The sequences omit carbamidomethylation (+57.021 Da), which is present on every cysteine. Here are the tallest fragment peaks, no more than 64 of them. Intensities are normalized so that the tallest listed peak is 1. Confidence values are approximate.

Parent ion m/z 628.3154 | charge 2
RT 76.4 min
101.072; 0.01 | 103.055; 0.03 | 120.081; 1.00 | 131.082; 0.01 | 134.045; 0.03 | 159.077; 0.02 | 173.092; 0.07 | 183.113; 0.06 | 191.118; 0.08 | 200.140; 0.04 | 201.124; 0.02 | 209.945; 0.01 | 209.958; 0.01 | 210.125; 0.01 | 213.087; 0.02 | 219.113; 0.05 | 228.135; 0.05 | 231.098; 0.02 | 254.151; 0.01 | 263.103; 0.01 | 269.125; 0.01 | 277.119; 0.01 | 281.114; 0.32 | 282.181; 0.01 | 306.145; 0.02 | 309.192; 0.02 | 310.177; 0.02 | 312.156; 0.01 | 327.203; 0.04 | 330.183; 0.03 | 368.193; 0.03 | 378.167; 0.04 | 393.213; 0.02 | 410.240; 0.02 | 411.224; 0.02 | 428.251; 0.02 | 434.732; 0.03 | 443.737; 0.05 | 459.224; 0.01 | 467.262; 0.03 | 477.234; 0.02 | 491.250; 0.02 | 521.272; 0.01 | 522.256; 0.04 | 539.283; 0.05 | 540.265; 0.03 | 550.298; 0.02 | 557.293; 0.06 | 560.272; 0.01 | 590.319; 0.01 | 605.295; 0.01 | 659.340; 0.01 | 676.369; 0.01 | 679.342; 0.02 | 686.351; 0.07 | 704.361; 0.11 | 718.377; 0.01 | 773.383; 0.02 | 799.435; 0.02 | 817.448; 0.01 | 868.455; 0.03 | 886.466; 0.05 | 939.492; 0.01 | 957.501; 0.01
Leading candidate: unknown

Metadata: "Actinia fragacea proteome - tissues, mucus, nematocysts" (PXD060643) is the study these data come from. The sample derives from Actinia fragacea. Sample conditions: extract: SDT buffer protein extract, trypsin digest. Proteins were proteolysed with trypsin. Setup: Q Exactive HF, HCD.